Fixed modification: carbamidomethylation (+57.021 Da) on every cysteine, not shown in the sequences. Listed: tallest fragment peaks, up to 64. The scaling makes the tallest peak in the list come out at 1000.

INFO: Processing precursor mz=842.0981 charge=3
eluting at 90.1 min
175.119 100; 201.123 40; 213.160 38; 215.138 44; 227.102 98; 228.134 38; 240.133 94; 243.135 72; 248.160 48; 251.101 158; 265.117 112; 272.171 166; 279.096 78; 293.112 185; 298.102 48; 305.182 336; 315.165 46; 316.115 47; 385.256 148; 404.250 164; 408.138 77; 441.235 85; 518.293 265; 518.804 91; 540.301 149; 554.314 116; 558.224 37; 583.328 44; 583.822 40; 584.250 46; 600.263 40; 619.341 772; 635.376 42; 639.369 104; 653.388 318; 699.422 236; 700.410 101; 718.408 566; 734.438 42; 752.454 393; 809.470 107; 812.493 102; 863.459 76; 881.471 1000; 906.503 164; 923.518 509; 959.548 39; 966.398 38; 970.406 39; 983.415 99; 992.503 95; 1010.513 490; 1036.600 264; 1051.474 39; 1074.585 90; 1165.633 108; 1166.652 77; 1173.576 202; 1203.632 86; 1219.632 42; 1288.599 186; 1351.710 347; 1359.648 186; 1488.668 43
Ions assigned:
  201.123 int(VT)
  215.138 int(LT)
  228.134 int(NL)
  243.135 int(LE)
  248.160 y2
  251.101 int(DY-28)
  265.117 int(YE-28)
  279.096 int(DY)
  293.112 int(YE)
  298.102 int(EAD-18)
  305.182 y3
  315.165 int(VTN)
  316.115 int(EAD)
  404.250 y4
  408.138 int(DYE)
  441.235 y8(2+)
  518.293 y5
  540.301 int(PLTEV)
  554.314 b5
  619.341 y6
  635.376 b6-18
  639.369 int(PLTEVV)
  653.388 b6
  718.408 y7
  734.438 b7-18
  752.454 b7
  809.470 b8
  863.459 y8-18
  881.471 y8
  923.518 b9
  992.503 y9-18
  1010.513 y9
  1036.600 b10
  1173.576 y10
  1288.599 y11
  1351.710 b13
  1359.648 y12
Plausible peptides:
1. LPLTEVVGNLEADYEYVTNVGTK - 99%
Modifications: none
Formula: C113H178N26O39
Monoisotopic mass: 2523.2744 Da
Matched intensity: 78%
Bonds covered: 17 of 22
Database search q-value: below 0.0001
Protein match: Prolyl endopeptidase (A0A7M7LLY6)
Organism: Nasonia vitripennis
Observed mass: 2523.272 Da
Residues whose order the peaks leave open: L1-E5, T22-K23

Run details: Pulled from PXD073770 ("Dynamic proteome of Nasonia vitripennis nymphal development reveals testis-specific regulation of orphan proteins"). Sample organism: Nasonia vitripennis. Proteins were subjected to digestion with trypsin. Measured on Q Exactive HF.